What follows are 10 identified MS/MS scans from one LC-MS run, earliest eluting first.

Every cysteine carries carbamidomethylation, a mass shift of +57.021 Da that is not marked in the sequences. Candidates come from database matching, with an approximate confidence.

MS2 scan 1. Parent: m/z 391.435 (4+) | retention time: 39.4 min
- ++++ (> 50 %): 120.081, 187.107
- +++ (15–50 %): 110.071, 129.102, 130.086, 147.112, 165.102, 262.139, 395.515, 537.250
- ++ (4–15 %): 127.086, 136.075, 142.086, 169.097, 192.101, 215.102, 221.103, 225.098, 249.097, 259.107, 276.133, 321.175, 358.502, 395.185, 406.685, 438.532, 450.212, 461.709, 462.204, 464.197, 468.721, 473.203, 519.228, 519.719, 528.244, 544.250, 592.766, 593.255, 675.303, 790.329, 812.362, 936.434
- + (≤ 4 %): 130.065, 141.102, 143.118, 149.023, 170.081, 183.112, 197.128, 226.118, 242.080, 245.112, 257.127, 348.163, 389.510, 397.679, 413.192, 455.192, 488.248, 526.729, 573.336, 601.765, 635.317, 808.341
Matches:
1. DVFQHSQSRTDDK, 90%
Fragment ions: imm(H) at 110.071 | imm(F) at 120.081 | y1-18 at 129.102 | y1-17 at 130.086 | y1 at 147.112 | a2 at 187.107 | b2 at 215.102 | internal HS at 225.098 | y2-17 at 245.112 | y2 at 262.139 | internal FQ at 276.133 | y9^3+ at 358.502 | internal FQH at 413.192 | y11^3+ at 450.212 | y8^2+ at 468.721 | b4-17 at 473.203 | y9-18^2+ at 528.244 | y9^2+ at 537.250 | y10-17^2+ at 592.766 | y8 at 936.434

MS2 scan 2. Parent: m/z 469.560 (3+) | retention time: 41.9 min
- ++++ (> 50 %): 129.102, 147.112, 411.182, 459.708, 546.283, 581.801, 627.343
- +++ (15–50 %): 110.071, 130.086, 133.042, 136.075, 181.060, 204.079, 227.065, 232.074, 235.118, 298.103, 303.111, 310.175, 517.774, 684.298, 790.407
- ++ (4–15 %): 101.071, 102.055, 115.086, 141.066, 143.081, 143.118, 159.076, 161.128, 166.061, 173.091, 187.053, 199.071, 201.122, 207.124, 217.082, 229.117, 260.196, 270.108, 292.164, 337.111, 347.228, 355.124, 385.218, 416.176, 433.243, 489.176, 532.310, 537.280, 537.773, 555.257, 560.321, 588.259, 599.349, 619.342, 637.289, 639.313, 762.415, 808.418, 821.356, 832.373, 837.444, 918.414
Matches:
1. EDAGVRCSGQSLK, 99%
Fragment ions: imm(Q) at 101.071 | a1 at 102.055 | y1-18 at 129.102 | y1-17 at 130.086 | imm(C(cam)) at 133.042 | y1 at 147.112 | a2 at 217.082 | b2-18 at 227.065 | y2 at 260.196 | b3-18 at 298.103 | y6^2+ at 310.175 | y3 at 347.228 | b4-18 at 355.124 | y9^2+ at 517.774 | y5 at 532.310 | y10-18^2+ at 537.280 | y10-17^2+ at 537.773 | y10^2+ at 546.283 | y11^2+ at 581.801 | y6 at 619.342 | y12^2+ at 639.313

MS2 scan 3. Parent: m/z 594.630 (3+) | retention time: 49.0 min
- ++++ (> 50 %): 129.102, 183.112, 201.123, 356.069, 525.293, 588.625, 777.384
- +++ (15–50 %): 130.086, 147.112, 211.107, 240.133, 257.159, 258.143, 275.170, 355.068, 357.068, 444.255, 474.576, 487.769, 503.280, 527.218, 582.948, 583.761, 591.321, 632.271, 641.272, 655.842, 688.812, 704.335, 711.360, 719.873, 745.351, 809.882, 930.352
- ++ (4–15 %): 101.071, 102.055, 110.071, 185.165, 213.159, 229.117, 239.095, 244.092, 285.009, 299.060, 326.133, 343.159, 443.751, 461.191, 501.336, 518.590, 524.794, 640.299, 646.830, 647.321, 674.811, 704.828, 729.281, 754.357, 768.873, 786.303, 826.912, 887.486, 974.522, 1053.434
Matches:
1. EVDQESQRHGDIIQK, 99%
Fragment ions: imm(Q) at 101.071 | a1 at 102.055 | imm(H) at 110.071 | y1-18 at 129.102 | y1-17 at 130.086 | y1 at 147.112 | a2 at 201.123 | b2-18 at 211.107 | b2 at 229.117 | internal DQ at 244.092 | y2-18 at 257.159 | y2-17 at 258.143 | y2 at 275.170 | b3-18 at 326.133 | internal VDQ at 343.159 | y4 at 501.336 | y13^3+ at 518.590 | b10^2+ at 583.761 | parent-18^3+ at 588.625 | y10^2+ at 591.321 | b11-18^2+ at 632.271 | b11^2+ at 641.272 | y11-18^2+ at 646.830 | y11^2+ at 655.842 | b12-18^2+ at 688.812 | y12-17^2+ at 711.360 | y12^2+ at 719.873 | b13-18^2+ at 745.351 | b13^2+ at 754.357 | y13-17^2+ at 768.873 | y13^2+ at 777.384 | y14^2+ at 826.912

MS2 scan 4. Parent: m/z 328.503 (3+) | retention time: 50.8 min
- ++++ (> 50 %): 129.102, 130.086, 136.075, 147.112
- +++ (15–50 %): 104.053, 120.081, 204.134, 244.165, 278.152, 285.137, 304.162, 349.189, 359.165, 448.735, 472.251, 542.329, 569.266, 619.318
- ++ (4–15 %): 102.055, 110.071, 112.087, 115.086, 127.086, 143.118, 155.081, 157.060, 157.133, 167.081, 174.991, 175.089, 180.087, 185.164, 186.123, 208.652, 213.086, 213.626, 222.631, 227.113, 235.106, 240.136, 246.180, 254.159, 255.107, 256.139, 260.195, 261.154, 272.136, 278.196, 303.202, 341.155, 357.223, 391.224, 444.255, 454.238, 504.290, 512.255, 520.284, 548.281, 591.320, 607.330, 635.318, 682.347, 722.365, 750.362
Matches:
1. SDRLYAMK, 99%
Fragment ions: imm(M) at 104.053 | imm(R-17) at 112.087 | y1-18 at 129.102 | y1-17 at 130.086 | imm(Y) at 136.075 | y1 at 147.112 | b3^2+ at 180.087 | internal YA at 235.106 | internal DR at 272.136 | y2 at 278.152 | b3-18 at 341.155 | y3 at 349.189 | b3 at 359.165 | y6^2+ at 391.224 | a4 at 444.255 | y7^2+ at 448.735 | b4-18 at 454.238 | b4 at 472.251 | internal RLYA at 504.290 | y4 at 512.255 | internal DRLY at 548.281 | b5 at 635.318

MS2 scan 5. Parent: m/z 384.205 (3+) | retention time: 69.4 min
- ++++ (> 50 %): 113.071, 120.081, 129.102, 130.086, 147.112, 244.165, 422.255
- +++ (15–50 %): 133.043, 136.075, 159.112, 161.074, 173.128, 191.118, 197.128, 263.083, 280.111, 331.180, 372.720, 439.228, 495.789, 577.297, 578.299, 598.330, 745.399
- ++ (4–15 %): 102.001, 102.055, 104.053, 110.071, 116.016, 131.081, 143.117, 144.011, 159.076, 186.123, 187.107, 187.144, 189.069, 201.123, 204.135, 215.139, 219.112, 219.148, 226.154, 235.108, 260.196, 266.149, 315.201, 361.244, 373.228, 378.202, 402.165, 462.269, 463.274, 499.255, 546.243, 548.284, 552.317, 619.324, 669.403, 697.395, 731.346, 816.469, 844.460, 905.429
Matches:
1. CFVRVENVK, 99%
Fragment ions: imm(E) at 102.055 | imm(F) at 120.081 | y1-18 at 129.102 | y1-17 at 130.086 | a1 at 133.043 | y1 at 147.112 | a2 at 280.111 | y6^2+ at 372.720 | parent-18^3+ at 378.202 | y7^2+ at 422.255 | y8^2+ at 495.789 | b4-17 at 546.243 | b7 at 905.429

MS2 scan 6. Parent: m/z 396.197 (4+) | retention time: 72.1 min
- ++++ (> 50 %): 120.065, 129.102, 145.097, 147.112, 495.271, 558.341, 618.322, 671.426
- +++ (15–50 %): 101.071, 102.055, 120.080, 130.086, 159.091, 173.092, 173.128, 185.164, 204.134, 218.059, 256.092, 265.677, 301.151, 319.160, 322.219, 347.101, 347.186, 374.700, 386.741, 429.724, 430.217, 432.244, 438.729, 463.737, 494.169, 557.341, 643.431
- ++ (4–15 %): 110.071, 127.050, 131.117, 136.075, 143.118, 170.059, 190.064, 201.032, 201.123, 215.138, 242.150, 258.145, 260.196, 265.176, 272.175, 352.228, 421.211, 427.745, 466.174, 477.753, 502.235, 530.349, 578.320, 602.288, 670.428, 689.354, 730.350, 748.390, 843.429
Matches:
1. GCEFVLQSRQTEK, 99%
Fragment ions: imm(Q) at 101.071 | imm(E) at 102.055 | imm(F) at 120.080 | y1-18 at 129.102 | y1-17 at 130.086 | y1 at 147.112 | a2 at 190.064 | b2 at 218.059 | y2-18 at 258.145 | b3 at 347.101 | y6^2+ at 374.700 | y7-18^2+ at 429.724 | y7-17^2+ at 430.217 | y7^2+ at 438.729 | a4 at 466.174 | b4 at 494.169 | y8^2+ at 495.271 | y6 at 748.390

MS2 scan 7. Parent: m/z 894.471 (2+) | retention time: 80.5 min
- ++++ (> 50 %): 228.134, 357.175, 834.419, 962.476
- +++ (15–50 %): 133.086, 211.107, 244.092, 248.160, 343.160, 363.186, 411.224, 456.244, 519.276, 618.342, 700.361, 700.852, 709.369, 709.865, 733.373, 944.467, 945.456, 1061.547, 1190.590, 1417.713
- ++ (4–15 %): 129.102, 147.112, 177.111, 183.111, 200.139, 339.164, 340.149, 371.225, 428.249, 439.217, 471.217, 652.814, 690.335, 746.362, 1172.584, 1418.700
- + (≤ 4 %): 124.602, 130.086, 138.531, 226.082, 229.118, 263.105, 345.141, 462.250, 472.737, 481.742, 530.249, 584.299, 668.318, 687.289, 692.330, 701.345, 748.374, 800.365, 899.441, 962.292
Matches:
1. Q(deam)IKINEVQTDVGVDTK, 95%
Fragment ions: y1-18 at 129.102 | y1-17 at 130.086 | y1 at 147.112 | internal IN-28 at 200.139 | internal EV-18 at 211.107 | internal NE-18 at 226.082 | internal IN at 228.134 | internal EV at 229.118 | internal NE at 244.092 | y2 at 248.160 | internal INE-18 at 339.164 | internal NEV at 343.160 | internal QTD at 345.141 | internal INE at 357.175 | y3 at 363.186 | b3 at 371.225 | internal INEV at 456.244 | y4 at 462.250 | internal NEVQ at 471.217 | y9-18^2+ at 472.737 | y9^2+ at 481.742 | y5 at 519.276 | y6 at 618.342 | y12^2+ at 652.814 | y13-18^2+ at 700.361 | y13-17^2+ at 700.852 | y13^2+ at 709.369 | y13^2+ isotope at 709.865 | y7 at 733.373 | y8 at 834.419 | y9-18 at 944.467 | y9-17 at 945.456 | y9 at 962.476 | y10 at 1061.547 | y11-18 at 1172.584 | y11 at 1190.590 | y13 at 1417.713

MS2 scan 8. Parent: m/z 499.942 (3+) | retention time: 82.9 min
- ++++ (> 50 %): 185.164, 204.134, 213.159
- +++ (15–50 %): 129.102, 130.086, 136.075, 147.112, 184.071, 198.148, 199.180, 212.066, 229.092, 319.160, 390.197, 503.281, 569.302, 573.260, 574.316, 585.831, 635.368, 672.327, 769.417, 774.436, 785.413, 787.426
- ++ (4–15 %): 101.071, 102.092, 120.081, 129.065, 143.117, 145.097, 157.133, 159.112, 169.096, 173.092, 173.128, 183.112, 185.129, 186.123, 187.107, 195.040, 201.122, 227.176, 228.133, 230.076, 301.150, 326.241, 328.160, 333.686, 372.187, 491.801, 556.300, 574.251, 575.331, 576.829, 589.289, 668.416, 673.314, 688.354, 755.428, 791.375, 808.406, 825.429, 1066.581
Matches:
1. NNVGRGINVALAN(deam)GK, 99%
Fragment ions: y1-18 at 129.102 | y1-17 at 130.086 | y1 at 147.112 | y2-18 at 186.123 | y2-17 at 187.107 | y2 at 204.134 | b2-17 at 212.066 | b2 at 229.092 | y3-18 at 301.150 | y3 at 319.160 | b3 at 328.160 | y4-18 at 372.187 | y4 at 390.197 | y5 at 503.281 | y6 at 574.316 | y12^2+ at 585.831 | y13^2+ at 635.368 | y8 at 787.426 | b8-17 at 808.406 | b8 at 825.429

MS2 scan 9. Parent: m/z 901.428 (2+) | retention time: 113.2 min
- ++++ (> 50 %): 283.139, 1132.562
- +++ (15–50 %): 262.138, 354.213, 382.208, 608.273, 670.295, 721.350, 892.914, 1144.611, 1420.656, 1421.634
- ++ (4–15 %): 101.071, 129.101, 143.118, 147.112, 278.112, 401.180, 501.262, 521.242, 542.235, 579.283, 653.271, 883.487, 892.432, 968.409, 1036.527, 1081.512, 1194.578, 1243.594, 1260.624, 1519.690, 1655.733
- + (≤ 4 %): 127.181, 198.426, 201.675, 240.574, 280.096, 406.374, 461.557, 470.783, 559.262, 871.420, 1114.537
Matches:
1. PGQVCQPSGGILSCVN(deam)K, 99%
Fragment ions: imm(Q) at 101.071 | y1-18 at 129.101 | y1 at 147.112 | y2 at 262.138 | b3 at 283.139 | a4 at 354.213 | b4 at 382.208 | y4 at 521.242 | b5 at 542.235 | y5 at 608.273 | b6-17 at 653.271 | b6 at 670.295 | y6 at 721.350 | parent-18^2+ at 892.432 | parent-17^2+ at 892.914 | b10 at 968.409 | b11 at 1081.512 | y11-18 at 1114.537 | y11 at 1132.562 | b12 at 1194.578 | y12-17 at 1243.594 | y12 at 1260.624 | y13 at 1420.656 | b16 at 1655.733

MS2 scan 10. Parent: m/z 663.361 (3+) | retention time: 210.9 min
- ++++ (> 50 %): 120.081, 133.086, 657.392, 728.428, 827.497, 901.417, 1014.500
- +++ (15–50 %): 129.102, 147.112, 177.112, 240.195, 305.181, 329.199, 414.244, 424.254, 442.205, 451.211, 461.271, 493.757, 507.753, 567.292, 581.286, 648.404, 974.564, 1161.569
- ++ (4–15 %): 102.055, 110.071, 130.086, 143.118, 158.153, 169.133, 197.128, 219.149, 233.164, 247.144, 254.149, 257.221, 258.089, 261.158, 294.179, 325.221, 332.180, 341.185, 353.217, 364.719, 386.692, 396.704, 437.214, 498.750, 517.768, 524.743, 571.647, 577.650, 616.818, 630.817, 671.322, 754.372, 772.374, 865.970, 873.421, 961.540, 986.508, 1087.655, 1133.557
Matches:
1. SRGLPCTELFVAPVGVASK, 99%
Fragment ions: imm(E) at 102.055 | imm(F) at 120.081 | y1-18 at 129.102 | y1-17 at 130.086 | y1 at 147.112 | internal PV-28 at 169.133 | internal PV at 197.128 | internal LF-28 at 233.164 | b5-18^2+ at 247.144 | internal PVG at 254.149 | internal PC at 258.089 | internal LF at 261.158 | y3 at 305.181 | y7^2+ at 329.199 | internal PVGV at 353.217 | y8^2+ at 364.719 | b7^2+ at 386.692 | b4 at 414.244 | internal PVGVA at 424.254 | b8-18^2+ at 442.205 | b8^2+ at 451.211 | y5 at 461.271 | b9-18^2+ at 498.750 | b9^2+ at 507.753 | b10^2+ at 581.286 | b11^2+ at 630.817 | y7 at 657.392 | b6 at 671.322 | y8 at 728.428 | b7 at 772.374 | y9 at 827.497 | a8 at 873.421 | b8 at 901.417 | y10 at 974.564 | a9 at 986.508 | b9 at 1014.500 | y11 at 1087.655 | b10 at 1161.569

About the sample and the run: Sample organism: Homo sapiens. Sample conditions: material: colorectal tissue, microdissected cells (FFPE); clinical group: normal mucosa. Proteins were digested with trypsin. These are HCD spectra.